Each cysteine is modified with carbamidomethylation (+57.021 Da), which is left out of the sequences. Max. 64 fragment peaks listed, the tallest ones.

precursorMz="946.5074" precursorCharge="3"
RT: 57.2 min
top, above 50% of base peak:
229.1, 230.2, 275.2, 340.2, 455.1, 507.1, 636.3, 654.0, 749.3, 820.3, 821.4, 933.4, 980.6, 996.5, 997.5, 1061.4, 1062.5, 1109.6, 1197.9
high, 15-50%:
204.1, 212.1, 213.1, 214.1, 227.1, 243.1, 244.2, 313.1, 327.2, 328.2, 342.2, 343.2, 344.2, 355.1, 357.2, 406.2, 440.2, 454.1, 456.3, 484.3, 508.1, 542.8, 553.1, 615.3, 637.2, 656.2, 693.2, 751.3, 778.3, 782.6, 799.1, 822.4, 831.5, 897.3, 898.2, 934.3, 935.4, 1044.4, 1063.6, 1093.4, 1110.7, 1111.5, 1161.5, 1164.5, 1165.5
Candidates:
1) KIIEGLNEVIDPNQNVQIALETMAGK, 0.99
Modifications: none
Elemental formula: C123H209N33O41S
Error: -0.0 ppm
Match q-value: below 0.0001
Protein's organism: Bacillus subtilis
Measured neutral mass: 2836.500 Da
Order not shown by the fragments: K1-I3, G5-E8, D11-Q14, N15-V16, G25-K26
Assignments: 204.1 -> y2, 275.2 -> y3, 327.2 -> a3, 355.1 -> b3, 406.2 -> y4, 440.2 -> b8-H2O(2+), 484.3 -> b4, 507.1 -> y5, 636.3 -> y6, 749.3 -> y7, 782.6 -> b14(2+), 820.3 -> y8, 897.3 -> b8, 933.4 -> y9, 996.5 -> b9, 997.5 -> b9 isotope, 1044.4 -> y10-NH3, 1061.4 -> y10, 1109.6 -> b10, 1110.7 -> b10 isotope

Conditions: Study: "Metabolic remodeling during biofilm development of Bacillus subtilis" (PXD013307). Derived from Bacillus subtilis subsp. subtilis NCIB 3610 = ATCC 6051 = DSM 10. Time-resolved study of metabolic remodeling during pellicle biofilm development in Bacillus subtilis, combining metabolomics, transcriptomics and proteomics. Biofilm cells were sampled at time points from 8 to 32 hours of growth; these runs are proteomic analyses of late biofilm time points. Conditions of this sample: strain: NCIB 3610; material: pellicle biofilm cells; time: 28 h. Protease for the digest: trypsin. The experiment used HCD for fragmentation. MS2 resolution: low (0.5 m/z tolerance).